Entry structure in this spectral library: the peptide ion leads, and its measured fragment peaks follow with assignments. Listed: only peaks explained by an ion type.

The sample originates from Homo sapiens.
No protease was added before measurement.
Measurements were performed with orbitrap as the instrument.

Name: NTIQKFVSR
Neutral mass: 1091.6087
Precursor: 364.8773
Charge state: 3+
  (84.045;124) imm. Q-NH3
  (84.081;141) imm. K-NH3
  (86.097;549) imm. L/I
  (87.056;429) a1
  (101.072;136) imm. Q
  (120.081;448) imm. F
  (175.120;250) y1
  (198.088;56) b2-H2O
  (216.098;112) b2
  (242.151;91) internal IQ
  (245.125;93) y2-NH3
  (262.151;696) y2
  (310.182;60) y5-NH3 2+
  (311.172;46) b3-H2O
  (359.205;61) p-NH3 3+
  (361.220;786) y3
  (373.720;478) y6-H2O 2+
  (374.213;596) y6-NH3 2+
  (508.288;999) y4
  (636.384;789) y5
  (747.415;102) y6-NH3
  (764.442;390) y6
  (877.532;209) y7
  (978.571;133) y8
$$$$
Posterior probability: 99%

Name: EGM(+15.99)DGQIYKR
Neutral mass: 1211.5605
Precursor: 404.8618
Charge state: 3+
  (84.045;563) imm. E-H2O
  (84.082;210) imm. K-NH3
  (86.097;544) imm. L/I
  (88.040;108) imm. D
  (101.071;207) imm. Q
  (102.056;293) a1
  (136.076;381) imm. Y
  (159.076;58) a2
  (169.061;292) b2-H2O
  (175.119;577) y1
  (186.087;154) internal GQ
  (233.643;117) y3 2+
  (290.185;65) y4 2+
  (303.215;358) y2
  (316.097;371) b3-H2O
  (345.702;178) y5-NH3 2+
  (374.211;118) y6-NH3 2+
  (466.277;946) y3
  (513.756;63) y8 2+
  (579.364;524) y4
  (764.438;887) y6
  (861.455;214) y7-H2O
  (879.461;999) y7
  (962.505;995) y8-CH4SO
$$$$
Posterior probability: 99%

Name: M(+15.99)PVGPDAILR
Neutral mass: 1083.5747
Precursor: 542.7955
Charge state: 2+
  (86.097;999) imm. L/I
  (175.119;172) y1
  (181.098;94) b2-CH4SO
  (245.096;82) b2
  (280.167;48) b3-CH4SO
  (344.166;73) b3
  (472.326;103) y4
  (587.347;45) y5
  (667.388;84) y6-NH3
  (684.408;135) y6
  (741.425;411) y7
  (840.497;134) y8
  (937.538;96) y9
$$$$
Posterior probability: 99%

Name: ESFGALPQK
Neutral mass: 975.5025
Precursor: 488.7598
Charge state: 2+
  (70.064;162) imm. P
  (84.045;68) imm. E-H2O
  (84.081;100) imm. K-NH3
  (86.097;395) imm. L/I
  (101.072;38) imm. Q
  (102.056;119) a1
  (120.081;840) imm. F
  (129.103;172) y1-H2O
  (130.086;50) y1-NH3
  (147.113;111) y1
  (189.088;122) a2
  (199.072;146) b2-H2O
  (205.097;52) internal FG
  (207.113;72) internal SF-CO
  (217.082;71) b2
  (226.119;232) internal PQ
  (235.108;32) internal SF
  (258.145;41) y2-NH3
  (275.172;57) y2
  (276.135;60) internal FGA
  (346.141;136) b3-H2O
  (354.215;46) y3-H2O
  (372.225;999) y3
  (403.162;400) b4-H2O
  (474.201;153) b5-H2O
  (485.309;275) y4
  (556.344;158) y5
  (613.369;745) y6
  (760.432;331) y7
$$$$
Posterior probability: 99%